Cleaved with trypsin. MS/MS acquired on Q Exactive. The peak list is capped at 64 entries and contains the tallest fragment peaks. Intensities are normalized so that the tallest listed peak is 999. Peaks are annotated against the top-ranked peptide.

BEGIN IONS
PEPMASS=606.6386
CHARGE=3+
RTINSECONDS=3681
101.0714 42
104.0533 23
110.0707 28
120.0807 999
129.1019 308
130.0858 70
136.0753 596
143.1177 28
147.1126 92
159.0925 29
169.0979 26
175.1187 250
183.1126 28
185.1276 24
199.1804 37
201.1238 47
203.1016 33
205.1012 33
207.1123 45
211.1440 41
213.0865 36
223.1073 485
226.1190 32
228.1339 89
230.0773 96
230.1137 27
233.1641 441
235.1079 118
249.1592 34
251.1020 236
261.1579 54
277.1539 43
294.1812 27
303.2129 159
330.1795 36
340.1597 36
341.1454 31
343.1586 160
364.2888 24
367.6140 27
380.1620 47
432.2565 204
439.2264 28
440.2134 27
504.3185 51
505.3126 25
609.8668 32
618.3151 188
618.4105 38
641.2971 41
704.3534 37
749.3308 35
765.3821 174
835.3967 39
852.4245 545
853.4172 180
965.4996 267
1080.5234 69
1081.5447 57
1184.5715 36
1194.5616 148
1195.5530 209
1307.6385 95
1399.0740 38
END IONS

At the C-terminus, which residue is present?
Arginine, i.e. R.

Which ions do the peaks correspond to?
  175.1187 y1 +R
  303.2129 y2 +K
  432.2565 y3 +E
  618.3151 y5 +AD
  765.3821 y6 +F
  852.4245 y7 +S
  965.4996 y8 +I
  1080.5234 y9 +D
  1194.5616 y10 +N
  1307.6385 y11 +L
  261.1579 b2 +IF
  853.4172 b7
  330.1795 b3-H2O
  835.3967 b7-H2O
  233.1641 a2
  183.1126 int IS-H2O
  201.1238 int IS
  207.1123 int FS-CO
  223.1073 int SY-CO
  228.1339 int LN
  230.0773 int ND
  235.1079 int FS
  249.1592 int YL-CO
  251.1020 int SY
  277.1539 int YL
  343.1586 int LND
  120.0807 Imm-F
  136.0753 Imm-Y

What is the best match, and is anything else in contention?
IFSYLNDISFADEKR, 0.99

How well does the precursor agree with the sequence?
The m/z should be 606.6405 in theory, so the error is -3.1 ppm.